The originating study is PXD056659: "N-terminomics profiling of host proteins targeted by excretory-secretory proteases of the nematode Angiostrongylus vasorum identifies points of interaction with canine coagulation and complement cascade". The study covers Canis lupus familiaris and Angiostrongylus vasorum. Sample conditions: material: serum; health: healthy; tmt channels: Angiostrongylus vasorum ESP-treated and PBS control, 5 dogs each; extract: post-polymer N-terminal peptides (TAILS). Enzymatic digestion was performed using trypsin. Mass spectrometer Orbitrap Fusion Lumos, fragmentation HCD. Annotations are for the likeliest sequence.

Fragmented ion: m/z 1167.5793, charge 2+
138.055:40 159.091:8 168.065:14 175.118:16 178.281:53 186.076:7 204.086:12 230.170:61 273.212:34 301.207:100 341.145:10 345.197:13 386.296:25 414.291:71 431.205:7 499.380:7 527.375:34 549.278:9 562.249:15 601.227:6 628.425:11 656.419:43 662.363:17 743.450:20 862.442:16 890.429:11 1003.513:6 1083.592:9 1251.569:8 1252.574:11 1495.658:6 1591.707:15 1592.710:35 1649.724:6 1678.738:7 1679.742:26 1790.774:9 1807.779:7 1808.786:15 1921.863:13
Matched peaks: y(1) 175.12, y(4) 549.28, y(5) 662.36, y(7) 862.44, y(10) 1251.57, y(14) 1591.71, y(15) 1678.74, y(16) 1807.78, b(1) 301.21, b(2) 414.29, b(3) 527.38, b(4) 656.42, b(5) 743.45, b(9) 1083.59, y(3)-NH3 431.21, a(1) 273.21, a(2) 386.30, a(3) 499.38, a(4) 628.43, internal PGGE 341.15, internal PGGEME 601.23, W immonium 159.09, cleaved tag 230.17, y(10) 13C 1252.57, y(16) 13C 1808.79
Peptide call: [+229.1629]-AIIESPGGEMEEAELTSWR
Match confidence: secure, 99%
Other candidates: -
Error: +1.2 ppm
Share of listed intensity explained: 68%
Backbone bonds with an ion: 10 of 18
Measured neutral mass: 2333.144 Da
Cleavage: one end was not made by the enzyme
Order not shown by the fragments: P6-E9, M10-E12, A13-E14, T16-W18